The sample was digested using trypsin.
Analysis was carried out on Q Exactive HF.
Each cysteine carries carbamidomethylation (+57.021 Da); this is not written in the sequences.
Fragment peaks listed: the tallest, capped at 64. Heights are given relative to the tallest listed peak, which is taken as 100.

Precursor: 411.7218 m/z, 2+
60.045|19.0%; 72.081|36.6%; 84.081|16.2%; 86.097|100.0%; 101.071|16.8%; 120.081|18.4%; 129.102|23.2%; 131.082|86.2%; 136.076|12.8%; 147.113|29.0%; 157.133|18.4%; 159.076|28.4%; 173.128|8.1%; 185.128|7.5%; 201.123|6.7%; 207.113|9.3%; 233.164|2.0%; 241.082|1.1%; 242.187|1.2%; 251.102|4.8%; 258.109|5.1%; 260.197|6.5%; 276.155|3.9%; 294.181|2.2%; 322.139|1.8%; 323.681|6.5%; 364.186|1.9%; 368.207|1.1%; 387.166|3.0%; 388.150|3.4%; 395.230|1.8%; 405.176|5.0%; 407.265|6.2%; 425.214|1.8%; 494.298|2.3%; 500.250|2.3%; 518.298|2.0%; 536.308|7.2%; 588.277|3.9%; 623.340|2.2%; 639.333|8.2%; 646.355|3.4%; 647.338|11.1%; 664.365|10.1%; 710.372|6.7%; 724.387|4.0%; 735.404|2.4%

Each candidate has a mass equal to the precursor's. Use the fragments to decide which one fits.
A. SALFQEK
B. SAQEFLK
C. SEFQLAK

SAQEFLK, option B.

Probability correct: 99%
Assigned peaks:
imm(L/I) 86.10
a2 131.08
y1 147.11
b2 159.08
y1-H2O 129.10
a1 60.05
imm(F) 120.08
imm(Q) 101.07
imm(K-NH3) 84.08
y5-NH3 647.34
y5 664.37
y4 536.31
y5-H2O^2 323.68
y2 260.20
y3 407.27
int QE 258.11
int QEF 405.18
y5-H2O 646.36
int QEF-H2O 387.17
y6 735.40
y4-H2O 518.30
y2-H2O 242.19
y6^2 368.21